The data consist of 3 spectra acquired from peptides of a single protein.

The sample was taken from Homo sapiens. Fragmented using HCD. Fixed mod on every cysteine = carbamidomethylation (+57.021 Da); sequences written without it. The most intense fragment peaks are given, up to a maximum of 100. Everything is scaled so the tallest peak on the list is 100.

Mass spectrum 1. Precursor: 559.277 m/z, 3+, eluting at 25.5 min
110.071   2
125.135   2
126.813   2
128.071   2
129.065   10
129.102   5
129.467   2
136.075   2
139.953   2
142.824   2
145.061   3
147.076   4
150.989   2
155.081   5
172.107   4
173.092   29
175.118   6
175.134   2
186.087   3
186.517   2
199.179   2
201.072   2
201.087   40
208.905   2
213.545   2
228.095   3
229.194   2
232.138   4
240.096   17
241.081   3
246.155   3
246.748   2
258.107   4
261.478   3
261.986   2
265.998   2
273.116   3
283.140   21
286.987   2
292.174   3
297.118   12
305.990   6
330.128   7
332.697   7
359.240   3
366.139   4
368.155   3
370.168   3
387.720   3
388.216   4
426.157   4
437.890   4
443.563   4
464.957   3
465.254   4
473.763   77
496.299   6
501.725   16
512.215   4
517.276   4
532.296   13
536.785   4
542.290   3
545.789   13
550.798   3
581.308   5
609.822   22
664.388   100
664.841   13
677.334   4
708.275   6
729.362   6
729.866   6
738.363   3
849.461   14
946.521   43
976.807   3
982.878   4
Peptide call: AEEQGAGSPGQPAHLAR (confidence 99%)
Fragment annotation:
175.118 → y1 +R
246.155 → y2 +A
359.240 → y3 +L
496.299 → y4 +H
664.388 → y6 +PA
332.697 → y6²⁺
849.461 → y8 +GQ
946.521 → y9 +P
473.763 → y9²⁺
517.276 → y10²⁺ +S
545.789 → y11²⁺ +G
581.308 → y12²⁺ +A
609.822 → y13²⁺ +G
738.363 → y15²⁺ +EQ
201.087 → b2 +AE
330.128 → b3 +E
388.216 → y7-NH3²⁺
465.254 → y9-NH3²⁺
536.785 → y11-H2O²⁺
664.841 → y14-H2O²⁺
729.362 → y15-H2O²⁺
173.092 → a2
129.065 → int GA
145.061 → int GS
155.081 → int PG
186.087 → int QG
240.096 → int EQ-H2O
258.107 → int EQ
273.116 → int GAGS
283.140 → int PGQ
370.168 → int SPGQ
110.071 → imm(H)
729.866 → y15-H2O²⁺ iso1

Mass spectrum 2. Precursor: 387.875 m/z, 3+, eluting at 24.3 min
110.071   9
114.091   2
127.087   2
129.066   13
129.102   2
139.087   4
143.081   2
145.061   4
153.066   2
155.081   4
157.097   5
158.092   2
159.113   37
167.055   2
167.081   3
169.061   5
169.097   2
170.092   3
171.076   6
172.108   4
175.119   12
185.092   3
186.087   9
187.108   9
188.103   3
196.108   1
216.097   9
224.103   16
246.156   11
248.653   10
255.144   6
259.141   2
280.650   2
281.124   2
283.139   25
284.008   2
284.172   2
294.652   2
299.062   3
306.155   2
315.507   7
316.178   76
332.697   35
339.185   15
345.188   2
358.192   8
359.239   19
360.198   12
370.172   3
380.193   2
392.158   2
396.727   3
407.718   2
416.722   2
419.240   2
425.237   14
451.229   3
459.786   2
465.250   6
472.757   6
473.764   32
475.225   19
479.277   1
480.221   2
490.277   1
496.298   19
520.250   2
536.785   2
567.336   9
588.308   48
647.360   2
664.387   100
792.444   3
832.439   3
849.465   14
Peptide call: AGSPGQPAHLAR (confidence 99%)
Fragment annotation:
175.119 → y1 +R
246.156 → y2 +A
359.239 → y3 +L
496.298 → y4 +H
248.653 → y4²⁺
567.336 → y5 +A
284.172 → y5²⁺
664.387 → y6 +P
332.697 → y6²⁺
792.444 → y7 +Q
396.727 → y7²⁺
849.465 → y8 +G
425.237 → y8²⁺
473.764 → y9²⁺ +P
316.178 → y9³⁺
345.188 → y10³⁺ +S
129.066 → b2 +AG
216.097 → b3 +S
370.172 → b5 +PG
158.092 → y1-NH3
647.360 → y6-NH3
832.439 → y8-NH3
416.722 → y8-NH3²⁺
465.250 → y9-NH3²⁺
536.785 → y11-H2O²⁺
480.221 → b6-H2O
188.103 → a3
127.087 → int PG-CO
145.061 → int GS
155.081 → int PG
157.097 → int SP-CO
167.081 → int SP-H2O
169.097 → int PA
185.092 → int SP
186.087 → int GQ
283.139 → int PGQ
306.155 → int PAH
380.193 → int PGQP
419.240 → int PAHL
451.229 → int PGQPA
490.277 → int PAHLA
110.071 → imm(H)

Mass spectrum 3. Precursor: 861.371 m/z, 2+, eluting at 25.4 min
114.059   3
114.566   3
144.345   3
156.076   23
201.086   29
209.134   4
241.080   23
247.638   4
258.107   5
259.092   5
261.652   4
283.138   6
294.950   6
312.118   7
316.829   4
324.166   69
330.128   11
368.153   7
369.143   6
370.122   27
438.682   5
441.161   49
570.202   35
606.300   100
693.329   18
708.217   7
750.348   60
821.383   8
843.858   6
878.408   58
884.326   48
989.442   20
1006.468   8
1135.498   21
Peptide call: QEEAEEQGAGSPGQPAH (confidence 99%)
Fragment annotation:
156.076 → y1 +H
324.166 → y3 +PA
606.300 → y6 +PGQ
693.329 → y7 +S
750.348 → y8 +G
821.383 → y9 +A
878.408 → y10 +G
1006.468 → y11 +Q
1135.498 → y12 +E
258.107 → b2 +QE
989.442 → y11-NH3
241.080 → b2-NH3
369.143 → b3-H2O
370.122 → b3-NH3
441.161 → b4-NH3
570.202 → b5-NH3
884.326 → b8-NH3
201.086 → int EA
259.092 → int EE
283.138 → int PGQ
312.118 → int EEA-H2O
330.128 → int EEA

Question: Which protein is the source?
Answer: Pleckstrin homology domain-containing family F member 1 (PLEKHF1, Q96S99).

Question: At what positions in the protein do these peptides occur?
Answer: QEEAEEQGAGSPGQPAH (217-233), AEEQGAGSPGQPAHLAR (220-236), AGSPGQPAHLAR (225-236).

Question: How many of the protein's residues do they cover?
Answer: covered=20; length=279 residues; coverage=7%